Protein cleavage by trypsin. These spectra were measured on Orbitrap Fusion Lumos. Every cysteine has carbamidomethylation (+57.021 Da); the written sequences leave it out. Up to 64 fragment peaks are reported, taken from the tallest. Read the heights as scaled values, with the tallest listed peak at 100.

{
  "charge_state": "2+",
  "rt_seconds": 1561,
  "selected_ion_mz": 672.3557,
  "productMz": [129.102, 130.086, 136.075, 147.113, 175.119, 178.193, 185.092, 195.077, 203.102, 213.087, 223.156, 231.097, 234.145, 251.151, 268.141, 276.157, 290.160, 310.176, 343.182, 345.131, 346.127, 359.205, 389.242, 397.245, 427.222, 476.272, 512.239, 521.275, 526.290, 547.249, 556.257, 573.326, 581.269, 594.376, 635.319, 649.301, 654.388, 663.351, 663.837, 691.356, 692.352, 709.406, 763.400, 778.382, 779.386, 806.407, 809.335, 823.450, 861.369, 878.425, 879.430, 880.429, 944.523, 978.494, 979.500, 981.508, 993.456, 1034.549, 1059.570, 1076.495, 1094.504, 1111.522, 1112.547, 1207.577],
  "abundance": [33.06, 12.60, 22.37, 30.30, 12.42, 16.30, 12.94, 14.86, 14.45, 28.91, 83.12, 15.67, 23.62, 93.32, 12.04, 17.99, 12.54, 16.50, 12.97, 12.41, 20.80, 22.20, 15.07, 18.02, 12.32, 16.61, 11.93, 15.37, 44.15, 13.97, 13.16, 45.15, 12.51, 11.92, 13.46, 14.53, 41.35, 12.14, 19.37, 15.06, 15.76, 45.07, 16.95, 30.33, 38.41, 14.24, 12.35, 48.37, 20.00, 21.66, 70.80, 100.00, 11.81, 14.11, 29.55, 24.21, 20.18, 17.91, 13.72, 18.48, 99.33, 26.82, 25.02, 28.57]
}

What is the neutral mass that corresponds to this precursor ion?
1342.697 Da, i.e. (m/z − 1.00728) × 2.

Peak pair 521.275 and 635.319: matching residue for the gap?
The distance between the peaks is 114.044, which fits the residue mass of asparagine (N), 114.043.

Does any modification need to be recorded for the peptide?
No, none to report.

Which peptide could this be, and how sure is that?
QRPVIDNPNYK
Conf.: high, 99%

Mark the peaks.
147.113 [y1], 310.176 [y2], 521.275 [y4], 635.319 [y5], 1059.570 [y9], 594.376 [b5], 709.406 [b6], 823.450 [b7], 1034.549 [b9], 129.102 [y1-H2O], 130.086 [y1-NH3], 268.141 [b2-NH3], 806.407 [b7-NH3], 663.351 [parent-H2O 2+], 663.837 [parent-NH3 2+], 136.075 [imm. Y]

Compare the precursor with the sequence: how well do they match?
The m/z should be 672.3570 in theory, so the error is -1.9 ppm.

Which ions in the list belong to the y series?
y1, y2, y4, y5 and y9.